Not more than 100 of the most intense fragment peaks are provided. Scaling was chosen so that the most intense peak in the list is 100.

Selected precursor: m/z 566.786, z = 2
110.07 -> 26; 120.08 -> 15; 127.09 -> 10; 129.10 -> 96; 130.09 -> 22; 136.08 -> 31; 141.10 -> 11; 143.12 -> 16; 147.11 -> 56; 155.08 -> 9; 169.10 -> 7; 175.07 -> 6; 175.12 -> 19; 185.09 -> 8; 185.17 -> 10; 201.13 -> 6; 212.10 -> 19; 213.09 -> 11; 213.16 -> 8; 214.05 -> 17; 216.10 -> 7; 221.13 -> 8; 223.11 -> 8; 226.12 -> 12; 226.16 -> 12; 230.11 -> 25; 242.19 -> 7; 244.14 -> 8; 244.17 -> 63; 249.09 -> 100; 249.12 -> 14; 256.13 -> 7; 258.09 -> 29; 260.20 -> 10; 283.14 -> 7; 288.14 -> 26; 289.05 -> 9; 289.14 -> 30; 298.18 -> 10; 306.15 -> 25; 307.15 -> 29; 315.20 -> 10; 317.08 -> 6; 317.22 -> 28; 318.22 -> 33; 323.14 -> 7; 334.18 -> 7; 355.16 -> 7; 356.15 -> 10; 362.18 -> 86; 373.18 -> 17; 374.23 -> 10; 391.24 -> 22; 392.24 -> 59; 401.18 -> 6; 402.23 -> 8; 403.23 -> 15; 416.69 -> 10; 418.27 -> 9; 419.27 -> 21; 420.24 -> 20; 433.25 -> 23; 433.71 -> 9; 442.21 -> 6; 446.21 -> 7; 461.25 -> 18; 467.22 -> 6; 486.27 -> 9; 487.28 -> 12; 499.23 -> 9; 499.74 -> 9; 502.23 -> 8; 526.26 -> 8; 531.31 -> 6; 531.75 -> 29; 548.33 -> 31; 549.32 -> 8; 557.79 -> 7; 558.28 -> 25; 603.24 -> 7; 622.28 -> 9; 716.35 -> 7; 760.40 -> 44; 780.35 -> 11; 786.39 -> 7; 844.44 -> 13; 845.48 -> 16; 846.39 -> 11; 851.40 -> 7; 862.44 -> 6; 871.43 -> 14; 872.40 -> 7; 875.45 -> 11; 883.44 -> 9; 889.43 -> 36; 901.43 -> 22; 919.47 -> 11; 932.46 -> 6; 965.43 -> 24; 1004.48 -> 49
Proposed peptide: KDEPNFSAPK [very strong, 99%]
Chemical formula: C50H77N13O17
Monoisotopic mass: 1131.5560 Da
Matched intensity: 34%
Cleavages seen: 7 of 9
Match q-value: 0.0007
Source protein: Nuclear pore complex protein Nup50 (Nup50, Q7K0D8)
Protein positions: 365-374
Species: Drosophila melanogaster
Matched peaks: 120.08: imm F; 129.10: y1-H2O; 130.09: y1-NH3; 147.11: y1; 226.12: b2-H2O; 226.16: y2-H2O; 244.14: b2; 244.17: y2; 256.13: int(SAP); 288.14: int(FSA-H2O); 298.18: y3-NH3; 306.15: int(FSA); 315.20: y3; 355.16: b3-H2O; 356.15: b3-NH3; 373.18: b3; 401.18: b7-NH3²⁺; 402.23: y4; 446.21: int(PNFS); 531.31: y5-H2O; 557.79: precursor-H2O²⁺; 558.28: precursor-NH3²⁺; 760.40: y7; 871.43: y8-H2O; 872.40: y8-NH3; 889.43: y8; 1004.48: y9

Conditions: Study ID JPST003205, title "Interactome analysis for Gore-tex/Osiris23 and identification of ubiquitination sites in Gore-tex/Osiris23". Species: Drosophila melanogaster. Sample conditions: strain: Schneider 2 (S2) cells; material: cultured cells; medium: Sf-900II serum-free medium. Proteolysis: trypsin.